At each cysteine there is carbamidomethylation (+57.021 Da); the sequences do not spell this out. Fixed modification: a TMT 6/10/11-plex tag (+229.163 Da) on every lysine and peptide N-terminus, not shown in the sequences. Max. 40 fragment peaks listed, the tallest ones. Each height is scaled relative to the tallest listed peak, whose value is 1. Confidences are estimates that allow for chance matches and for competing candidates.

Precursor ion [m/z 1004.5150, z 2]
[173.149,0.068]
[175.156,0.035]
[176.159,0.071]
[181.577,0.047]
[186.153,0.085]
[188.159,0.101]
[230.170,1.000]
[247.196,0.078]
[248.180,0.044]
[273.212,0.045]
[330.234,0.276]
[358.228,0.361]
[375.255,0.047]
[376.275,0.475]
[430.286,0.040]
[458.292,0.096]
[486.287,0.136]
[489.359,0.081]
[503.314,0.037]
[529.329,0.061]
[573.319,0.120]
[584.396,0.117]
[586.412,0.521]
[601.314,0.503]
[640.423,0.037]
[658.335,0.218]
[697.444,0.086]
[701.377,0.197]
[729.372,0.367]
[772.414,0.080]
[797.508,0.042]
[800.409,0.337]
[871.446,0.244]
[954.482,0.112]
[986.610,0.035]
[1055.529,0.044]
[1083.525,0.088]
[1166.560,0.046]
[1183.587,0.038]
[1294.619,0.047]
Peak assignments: [(376.275, "y1 +K"), (489.359, "y2 +L"), (586.412, "y3 +P"), (358.228, "b1 +Q"), (486.287, "b2 +Q"), (601.314, "b3 +D"), (658.335, "b4 +G"), (729.372, "b5 +A"), (800.409, "b6 +A"), (871.446, "b7 +A"), (697.444, "y4-NH3"), (797.508, "y5-CH4SO"), (954.482, "b8-CH4SO"), (1083.525, "b9-CH4SO"), (330.234, "a1"), (458.292, "a2"), (573.319, "a3"), (701.377, "a5"), (772.414, "a6"), (230.170, "intact tag")]
Best hit: QQDGAAAM[Oxidation]EM[Oxidation]QPLK
Conf.: firm, 99%
Next best: none
Formula: C78[13C]8H144N20[15N]2O28S2
Theoretical neutral mass: 2007.0171 Da
Precursor error: -0.8 ppm
Organism: Mus musculus
Precursor neutral mass: 2007.015 Da
Residues whose order the peaks leave open: M8-Q11

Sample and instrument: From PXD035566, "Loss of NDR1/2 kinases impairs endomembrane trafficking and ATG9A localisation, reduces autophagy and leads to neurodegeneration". The biological material was derived from Mus musculus. Conditions of this sample: strain: C57BL/6J background; material: hippocampus; time: postnatal day 20; extract: total proteome (phospho-enrichment flow-through), high-pH reversed-phase fraction; tmt mix: 5 control and 5 Ndr1/2 double knockout hippocampi; fraction: high-pH fraction 4. The protease here was trypsin. MS2 spectra: HCD, acquired on Orbitrap Eclipse.